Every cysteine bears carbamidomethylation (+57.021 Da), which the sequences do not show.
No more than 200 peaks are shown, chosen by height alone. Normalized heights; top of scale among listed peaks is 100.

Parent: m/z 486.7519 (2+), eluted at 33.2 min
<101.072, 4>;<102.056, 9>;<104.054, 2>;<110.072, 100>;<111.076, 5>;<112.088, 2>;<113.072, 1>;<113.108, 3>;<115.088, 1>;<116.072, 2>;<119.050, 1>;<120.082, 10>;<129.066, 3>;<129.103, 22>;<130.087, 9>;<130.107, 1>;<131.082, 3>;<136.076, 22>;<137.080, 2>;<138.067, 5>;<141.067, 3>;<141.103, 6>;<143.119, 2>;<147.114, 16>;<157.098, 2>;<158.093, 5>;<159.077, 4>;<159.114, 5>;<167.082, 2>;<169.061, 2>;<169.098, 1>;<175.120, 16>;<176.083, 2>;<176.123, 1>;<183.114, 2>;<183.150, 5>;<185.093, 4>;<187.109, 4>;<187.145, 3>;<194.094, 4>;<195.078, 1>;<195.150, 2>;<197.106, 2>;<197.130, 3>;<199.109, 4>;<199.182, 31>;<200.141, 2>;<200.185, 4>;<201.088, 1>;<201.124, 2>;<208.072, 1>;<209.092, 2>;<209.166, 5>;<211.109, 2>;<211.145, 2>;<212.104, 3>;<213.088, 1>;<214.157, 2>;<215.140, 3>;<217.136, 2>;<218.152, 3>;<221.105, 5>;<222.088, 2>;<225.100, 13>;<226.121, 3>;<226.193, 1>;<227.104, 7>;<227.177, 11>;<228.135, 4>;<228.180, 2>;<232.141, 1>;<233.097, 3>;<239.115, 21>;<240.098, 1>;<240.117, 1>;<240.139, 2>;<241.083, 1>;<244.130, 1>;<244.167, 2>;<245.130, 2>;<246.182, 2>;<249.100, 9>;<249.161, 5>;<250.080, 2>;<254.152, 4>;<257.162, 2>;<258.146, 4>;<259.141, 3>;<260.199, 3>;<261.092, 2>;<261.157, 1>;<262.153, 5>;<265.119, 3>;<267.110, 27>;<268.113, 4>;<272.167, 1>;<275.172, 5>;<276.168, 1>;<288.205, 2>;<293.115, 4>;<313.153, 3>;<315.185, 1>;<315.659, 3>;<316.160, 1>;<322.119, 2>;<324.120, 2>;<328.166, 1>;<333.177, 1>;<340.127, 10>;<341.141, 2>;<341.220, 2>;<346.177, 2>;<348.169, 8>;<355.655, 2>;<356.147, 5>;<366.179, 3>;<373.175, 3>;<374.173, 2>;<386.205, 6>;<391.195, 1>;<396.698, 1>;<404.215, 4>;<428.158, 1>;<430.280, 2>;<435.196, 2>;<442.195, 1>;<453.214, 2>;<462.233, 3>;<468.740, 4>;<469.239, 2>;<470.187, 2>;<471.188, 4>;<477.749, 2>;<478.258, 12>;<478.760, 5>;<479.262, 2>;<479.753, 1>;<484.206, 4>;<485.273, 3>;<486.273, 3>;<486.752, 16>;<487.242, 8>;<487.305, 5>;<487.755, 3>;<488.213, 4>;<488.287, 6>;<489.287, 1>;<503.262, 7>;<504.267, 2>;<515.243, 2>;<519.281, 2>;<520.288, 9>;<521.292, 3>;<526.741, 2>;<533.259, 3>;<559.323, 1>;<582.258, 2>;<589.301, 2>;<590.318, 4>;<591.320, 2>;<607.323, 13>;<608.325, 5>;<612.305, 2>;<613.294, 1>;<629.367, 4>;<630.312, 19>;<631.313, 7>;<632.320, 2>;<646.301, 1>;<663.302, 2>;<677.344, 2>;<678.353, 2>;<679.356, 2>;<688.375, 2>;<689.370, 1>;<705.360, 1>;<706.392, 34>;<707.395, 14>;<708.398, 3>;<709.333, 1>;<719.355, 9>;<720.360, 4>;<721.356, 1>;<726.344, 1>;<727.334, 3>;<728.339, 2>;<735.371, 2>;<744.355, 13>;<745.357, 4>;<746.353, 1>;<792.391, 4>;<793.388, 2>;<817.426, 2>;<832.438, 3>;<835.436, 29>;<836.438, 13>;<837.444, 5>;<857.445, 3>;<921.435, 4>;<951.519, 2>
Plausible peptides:
#1 HEVSPFTR	0.99
Mods: none | Theoretical neutral mass: 971.4825 Da | Mass error: +7.0 ppm | Explained intensity: 42% | Bond coverage: 6 of 7 | Protein: Nucleoporin (CAALFM_C104200CA, A0A1D8PD79) | Position in protein: 209-216 | Organism: Candida albicans | Precursor neutral mass: 971.489 Da | Residues whose order the peaks leave open: P5-F6
Peak identities:
| m/z | ion |
|---|---|
| 175.12 | y1 +R |
| 276.17 | y2 +T |
| 520.29 | y4 +PF |
| 607.32 | y5 +S |
| 706.39 | y6 +V |
| 835.44 | y7 +E |
| 267.11 | b2 +HE |
| 366.18 | b3 +V |
| 453.21 | b4 +S |
| 158.09 | y1-NH3 |
| 259.14 | y2-NH3 |
| 503.26 | y4-NH3 |
| 688.38 | y6-H2O |
| 689.37 | y6-NH3 |
| 817.43 | y7-H2O |
| 249.10 | b2-H2O |
| 348.17 | b3-H2O |
| 239.12 | a2 |
| 477.75 | precursor-H2O^2+ |
| 486.75 | precursor^2+ |
| 157.10 | internal SP-CO |
| 159.11 | internal VS-CO |
| 167.08 | internal SP-H2O |
| 169.10 | internal VS-H2O |
| 185.09 | internal SP |
| 187.11 | internal VS |
| 217.14 | internal PF-CO |
| 245.13 | internal PF |
| 328.17 | internal PFT-H2O |
| 346.18 | internal PFT |
| 102.06 | imm(E) |
| 110.07 | imm(H) |
| 112.09 | imm(R-NH3) |
| 120.08 | imm(F) |
| 111.08 | imm(H) isotope |
| 176.12 | y1 isotope |
| 240.12 | a2 isotope |
| 268.11 | b2 isotope |
| 504.27 | y4-NH3 isotope |
| 521.29 | y4 isotope |
| 608.33 | y5 isotope |
| 707.40 | y6 isotope |
| 708.40 | y6 2nd isotope |
| 836.44 | y7 isotope |
| 837.44 | y7 2nd isotope |
Probably mixed in: LLNPEEQK, 2+, precursor 485.77. Ions: y1 147.11, b2 227.18, y2 275.17, b3 341.22, y3 404.22, y4 533.26, y5 630.31, y6 744.36, y7 857.45

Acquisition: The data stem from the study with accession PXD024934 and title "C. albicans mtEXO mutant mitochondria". The sample is from Candida albicans. Sample details: material: isolated mitochondria; extract: FASP trypsin digest. Enzyme: trypsin. Tandem mass spectra were obtained on LTQ Orbitrap Elite by means of HCD fragmentation.